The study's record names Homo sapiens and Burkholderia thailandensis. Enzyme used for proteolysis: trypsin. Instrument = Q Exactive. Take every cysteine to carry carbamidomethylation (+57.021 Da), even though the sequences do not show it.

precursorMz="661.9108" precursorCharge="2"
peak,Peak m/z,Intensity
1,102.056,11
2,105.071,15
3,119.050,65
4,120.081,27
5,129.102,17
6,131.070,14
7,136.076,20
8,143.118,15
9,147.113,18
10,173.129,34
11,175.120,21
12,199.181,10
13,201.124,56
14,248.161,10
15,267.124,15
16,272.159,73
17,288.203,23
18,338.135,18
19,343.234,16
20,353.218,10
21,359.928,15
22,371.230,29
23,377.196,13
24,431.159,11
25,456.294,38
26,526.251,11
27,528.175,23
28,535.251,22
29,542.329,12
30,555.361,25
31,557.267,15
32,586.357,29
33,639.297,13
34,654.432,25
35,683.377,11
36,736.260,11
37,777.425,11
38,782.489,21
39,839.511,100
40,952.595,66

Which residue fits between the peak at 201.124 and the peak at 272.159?
gap=71.035; residue=alanine (A); residue mass=71.037

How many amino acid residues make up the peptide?
Length: 13 residues.

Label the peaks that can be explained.
a2: 173.13
y1: 175.12
b2: 201.12
b3: 272.16
a4: 343.23
b4-H2O: 353.22
b4: 371.23
y4: 456.29
y5: 555.36
y6: 654.43
y7: 782.49
y8: 839.51
y9: 952.60

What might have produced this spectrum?
SLAVLGQVVPLAR
ID confidence: high
Next best: none in contention